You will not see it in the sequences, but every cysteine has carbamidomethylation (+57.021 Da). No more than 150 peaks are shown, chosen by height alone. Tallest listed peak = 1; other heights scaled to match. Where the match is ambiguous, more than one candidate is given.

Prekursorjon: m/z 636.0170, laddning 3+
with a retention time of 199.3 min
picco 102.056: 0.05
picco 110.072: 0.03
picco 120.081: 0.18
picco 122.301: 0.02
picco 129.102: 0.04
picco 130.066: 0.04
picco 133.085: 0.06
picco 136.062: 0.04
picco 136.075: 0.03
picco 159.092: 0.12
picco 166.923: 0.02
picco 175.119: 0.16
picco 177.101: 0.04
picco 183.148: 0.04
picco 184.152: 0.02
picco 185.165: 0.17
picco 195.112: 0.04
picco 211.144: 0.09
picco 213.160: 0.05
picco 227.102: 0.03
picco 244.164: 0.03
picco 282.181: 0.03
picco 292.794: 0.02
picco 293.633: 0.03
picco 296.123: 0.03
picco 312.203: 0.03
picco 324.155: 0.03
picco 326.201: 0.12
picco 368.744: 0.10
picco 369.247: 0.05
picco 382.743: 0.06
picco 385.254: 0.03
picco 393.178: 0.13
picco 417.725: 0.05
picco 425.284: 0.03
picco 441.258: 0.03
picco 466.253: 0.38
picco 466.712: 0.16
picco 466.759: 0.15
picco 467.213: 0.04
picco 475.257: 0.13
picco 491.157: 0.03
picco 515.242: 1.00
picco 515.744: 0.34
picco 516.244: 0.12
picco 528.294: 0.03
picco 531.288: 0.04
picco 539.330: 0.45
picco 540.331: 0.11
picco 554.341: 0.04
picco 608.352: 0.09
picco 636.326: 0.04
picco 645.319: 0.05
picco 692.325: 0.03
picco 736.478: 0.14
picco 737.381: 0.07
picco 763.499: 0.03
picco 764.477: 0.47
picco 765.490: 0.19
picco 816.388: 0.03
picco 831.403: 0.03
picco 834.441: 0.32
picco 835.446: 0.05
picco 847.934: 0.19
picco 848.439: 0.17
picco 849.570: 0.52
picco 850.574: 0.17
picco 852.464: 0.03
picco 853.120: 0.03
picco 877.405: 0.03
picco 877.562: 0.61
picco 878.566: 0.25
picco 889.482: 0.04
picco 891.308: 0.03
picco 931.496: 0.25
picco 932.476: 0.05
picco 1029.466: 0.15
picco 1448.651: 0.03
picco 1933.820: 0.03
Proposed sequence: GGGLRLPLLPPES(+79.97)PGPLR
Match probability: 0.99
Modifications: phosphorylation on S13
Molecular formula: C83H141N24O25P
Precursor error: +2.8 ppm
Bonds covered: 9 of 17
From protein: Protein scribble homolog (SCRIB, Q14160)
Taxon: Homo sapiens
Precursor neutral mass: 1905.029 Da
Order not fixed by the main ion series: G1-R5, P11-S13, P14-G15, P16-L17
Matched peaks: 175.119 = y1; 385.254 = y3; 539.330 = y5; 466.712 = y8++; 515.242 = y9++; 441.258 = b5; 554.341 = b6; 326.201 = b7++; 764.477 = b8; 382.743 = b8++; 877.562 = b9; 608.352 = y6-H3PO4; 834.441 = y8-H3PO4; 417.725 = y8-H3PO4++; 931.496 = y9-H3PO4; 466.253 = y9-H3PO4++; 736.478 = a8; 849.570 = a9; 183.148 = int(LP-CO); 195.112 = int(PP); 211.144 = int(LP); 227.102 = int(PE); 324.155 = int(PPE); 491.157 = int(PPES(+79.97)); 102.056 = imm E; 467.213 = y8++ M+1; 515.744 = y9++ M+1; 516.244 = y9++ M+2; 540.331 = y5 M+1; 835.446 = y8-H3PO4 M+1; 850.574 = a9 M+1; 878.566 = b9 M+1

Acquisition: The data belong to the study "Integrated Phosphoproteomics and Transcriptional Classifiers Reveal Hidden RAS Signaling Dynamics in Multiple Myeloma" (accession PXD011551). Origin (species): Homo sapiens. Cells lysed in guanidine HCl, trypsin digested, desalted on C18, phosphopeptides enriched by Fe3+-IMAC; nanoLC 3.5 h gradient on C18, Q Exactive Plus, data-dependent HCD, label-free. Recorded for this sample: health: multiple myeloma; strain: AMO-1; extract: phosphopeptide enrichment (Fe3+-IMAC). Digestion was done with trypsin. The peptide ions were fragmented by HCD; the mass spectrometer was Q Exactive Plus.